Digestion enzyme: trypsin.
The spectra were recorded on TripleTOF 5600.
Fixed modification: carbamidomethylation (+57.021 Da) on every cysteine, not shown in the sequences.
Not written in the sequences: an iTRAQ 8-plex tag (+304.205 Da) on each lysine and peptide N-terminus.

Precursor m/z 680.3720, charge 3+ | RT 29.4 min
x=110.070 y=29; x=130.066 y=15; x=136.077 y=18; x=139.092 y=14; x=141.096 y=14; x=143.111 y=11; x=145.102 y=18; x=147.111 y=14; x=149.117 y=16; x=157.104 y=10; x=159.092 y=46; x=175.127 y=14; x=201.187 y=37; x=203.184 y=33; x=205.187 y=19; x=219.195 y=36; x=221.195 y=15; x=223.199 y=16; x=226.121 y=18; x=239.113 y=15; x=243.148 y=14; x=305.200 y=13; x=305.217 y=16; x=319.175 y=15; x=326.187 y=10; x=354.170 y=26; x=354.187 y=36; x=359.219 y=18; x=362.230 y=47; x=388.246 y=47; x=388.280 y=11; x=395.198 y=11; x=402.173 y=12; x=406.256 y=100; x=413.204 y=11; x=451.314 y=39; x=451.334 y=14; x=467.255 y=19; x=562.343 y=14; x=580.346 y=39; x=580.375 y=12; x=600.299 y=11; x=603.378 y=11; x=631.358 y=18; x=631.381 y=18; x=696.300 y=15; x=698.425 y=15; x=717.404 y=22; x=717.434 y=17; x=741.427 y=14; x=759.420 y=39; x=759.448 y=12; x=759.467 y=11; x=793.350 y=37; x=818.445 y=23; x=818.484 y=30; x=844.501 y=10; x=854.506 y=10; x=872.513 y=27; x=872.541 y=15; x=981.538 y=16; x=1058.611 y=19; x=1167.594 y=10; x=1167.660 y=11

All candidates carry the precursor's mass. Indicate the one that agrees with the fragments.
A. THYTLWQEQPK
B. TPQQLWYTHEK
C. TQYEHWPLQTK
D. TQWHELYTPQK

B
Matching b and y ions: 2 for A, 11 for B, 2 for C and 2 for D.

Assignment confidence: very strong
Ion assignments:
b(1) 406.256
immonium W 159.092
y(1) 451.314
b(4) 759.420
y(4) 818.484
immonium H 110.070
b(5) 872.513
b(6) 1058.611
immonium Y 136.077
y(3)^2 359.219
b(3) 631.381
y(3) 717.434
tag ion 305.217
y(5) 981.538
b(4)-H2O 741.427
y(2)-H2O 562.343
y(2) 580.375
a(3) 603.378
y(6) 1167.594
b(5)-H2O 854.506